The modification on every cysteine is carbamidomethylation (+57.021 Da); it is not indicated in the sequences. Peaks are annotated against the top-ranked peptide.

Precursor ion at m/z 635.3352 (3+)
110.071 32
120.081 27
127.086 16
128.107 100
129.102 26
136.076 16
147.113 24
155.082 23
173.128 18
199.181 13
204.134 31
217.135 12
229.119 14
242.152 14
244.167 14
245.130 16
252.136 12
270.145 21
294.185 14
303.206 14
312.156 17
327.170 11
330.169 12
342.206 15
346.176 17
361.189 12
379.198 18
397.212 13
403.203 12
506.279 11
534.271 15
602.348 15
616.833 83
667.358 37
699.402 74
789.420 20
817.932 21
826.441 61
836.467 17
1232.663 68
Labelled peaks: {"y1 +K": 147.113, "y2 +G": 204.134, "y3 +V": 303.206, "y6 +VAE": 602.348, "y7 +P": 699.402, "y8 +H": 836.467, "y12": 1232.663, "y12^2+": 616.833, "y13^2+ +T": 667.358, "y15^2+ +PF": 789.420, "y16^2+ +G": 817.932, "b2 +[Acetyl]-IN": 270.145, "b3 +G": 327.170, "y1-18": 129.102, "b2-18": 252.136, "a1": 128.107, "a2": 242.152, "GP-28 internal": 127.086, "GP internal": 155.082, "PF-28 internal": 217.135, "DL internal": 229.119, "PF internal": 245.130, "PFT internal": 346.176, "PDLAH internal": 534.271, "imm(H)": 110.071, "imm(F)": 120.081}
Candidate sequences:
  [Acetyl]-INGPFTPDLAHPVAEVGK	almost certain, 99%
Mods: acetylation on the N-terminus; Elemental formula: C87H134N22O26; Error: -0.1 ppm; Cleavages seen: 10 of 17; From protein: Aconitate hydratase, mitochondrial (ACO2, Q99798); Neutral mass: 1902.984 Da; Residues the ladder does not order: I1-N2, P4-F5, P7-A10, V13-E15

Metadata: The sample was obtained from Homo sapiens. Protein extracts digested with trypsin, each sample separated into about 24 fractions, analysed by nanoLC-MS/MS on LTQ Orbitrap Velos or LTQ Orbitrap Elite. Precursor fragmentation: HCD.